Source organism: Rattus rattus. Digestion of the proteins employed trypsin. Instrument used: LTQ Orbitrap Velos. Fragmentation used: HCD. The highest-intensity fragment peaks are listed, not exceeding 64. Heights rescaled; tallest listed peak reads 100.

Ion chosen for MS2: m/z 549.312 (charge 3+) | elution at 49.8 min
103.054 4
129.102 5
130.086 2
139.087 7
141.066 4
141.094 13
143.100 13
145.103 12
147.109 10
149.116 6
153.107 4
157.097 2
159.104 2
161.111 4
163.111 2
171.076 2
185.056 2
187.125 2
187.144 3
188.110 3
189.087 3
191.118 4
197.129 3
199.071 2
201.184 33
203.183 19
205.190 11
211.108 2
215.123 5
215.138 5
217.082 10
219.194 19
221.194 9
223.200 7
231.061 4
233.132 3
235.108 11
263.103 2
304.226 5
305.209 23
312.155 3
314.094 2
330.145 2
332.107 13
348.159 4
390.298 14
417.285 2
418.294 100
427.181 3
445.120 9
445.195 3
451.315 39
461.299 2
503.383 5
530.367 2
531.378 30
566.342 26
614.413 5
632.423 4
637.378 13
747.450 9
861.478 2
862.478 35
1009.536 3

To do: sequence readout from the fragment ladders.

Precursor neutral mass is 1644.914 Da (m/z 549.312, charge state 3+).

y ions: C-terminus first, starting mass water plus a proton (19.018):
y1 451.315: +432.297 = K(+304.21)
y2 566.342: +115.027 = D
y3 637.378: +71.036 = A
The gap from the last y ion to the whole peptide (MH+) is 1008.54, which corresponds to a gap, left open

b ladder (N-terminus first), start = proton (1.007):
b1 418.294: +417.287 = L/I with the terminal +304.21
b2 531.378: +113.084 = L/I
b3 632.423: +101.045 = T
b4 747.450: +115.027 = D
b5 862.478: +115.028 = D
b6 1009.536: +147.058 = F
(MH+ - H2O) less the final b ion: 618.37 = tentatively K(+304.21) + W, order unknown

Match: (itraq8)-ILTDDFADK(itraq8), calculated mass 1644.918 Da. The ladders do not distinguish L from I.

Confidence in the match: almost certain, 99%
Labelled peaks: 451.315: y1, 566.342: y2, 637.378: y3, 418.294: b1, 531.378: b2, 632.423: b3, 747.450: b4, 862.478: b5, 1009.536: b6, 614.413: b3-H2O, 390.298: a1, 503.383: a2, 187.144: LT-CO internal, 189.087: TD-CO internal, 197.129: LT-H2O internal, 199.071: TD-H2O internal, 215.138: LT internal, 217.082: TD internal, 231.061: DD internal, 235.108: DF-CO internal, 263.103: DF internal, 314.094: TDD-H2O internal, 332.107: TDD internal, 445.195: LTDD internal, 305.209: tag ion